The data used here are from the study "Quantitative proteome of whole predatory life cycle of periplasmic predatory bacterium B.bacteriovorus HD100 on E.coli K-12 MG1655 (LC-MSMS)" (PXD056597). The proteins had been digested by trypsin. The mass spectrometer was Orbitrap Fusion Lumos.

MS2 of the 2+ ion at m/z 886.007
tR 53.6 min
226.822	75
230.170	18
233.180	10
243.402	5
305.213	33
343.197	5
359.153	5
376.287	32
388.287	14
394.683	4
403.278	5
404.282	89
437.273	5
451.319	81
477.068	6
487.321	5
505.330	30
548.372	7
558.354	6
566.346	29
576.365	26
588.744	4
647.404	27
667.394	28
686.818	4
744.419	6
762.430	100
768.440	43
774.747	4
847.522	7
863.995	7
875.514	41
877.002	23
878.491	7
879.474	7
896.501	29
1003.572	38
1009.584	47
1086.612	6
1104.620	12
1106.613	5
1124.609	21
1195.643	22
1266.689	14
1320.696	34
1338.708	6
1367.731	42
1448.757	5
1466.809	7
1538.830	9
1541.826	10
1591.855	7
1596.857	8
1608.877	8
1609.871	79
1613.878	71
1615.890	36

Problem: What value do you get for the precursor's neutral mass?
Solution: From (m/z − 1.00728) × 2 we get 1769.999 Da.

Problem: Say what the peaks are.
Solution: 451.319 y(1), 566.346 y(2), 667.394 y(3), 768.440 y(4), 896.501 y(5), 1009.584 y(6), 1124.609 y(7), 1195.643 y(8), 1266.689 y(9), 1367.731 y(10), 404.282 b(1), 505.330 b(2), 576.365 b(3), 647.404 b(4), 762.430 b(5), 875.514 b(6), 1003.572 b(7), 1104.620 b(8), 1320.696 b(10), 878.491 y(5)-18, 879.474 y(5)-17, 487.321 b(2)-18, 558.354 b(3)-18, 744.419 b(5)-18, 1086.612 b(8)-18, 376.287 a(1), 548.372 a(3), 847.522 a(6), 877.002 precursor-18^2+, 343.197 internal-IQT, 359.153 internal-TAAD, 305.213 cleaved tag

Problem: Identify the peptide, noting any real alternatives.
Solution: (+304.21)-VTAADIQTTDK(+304.21) - high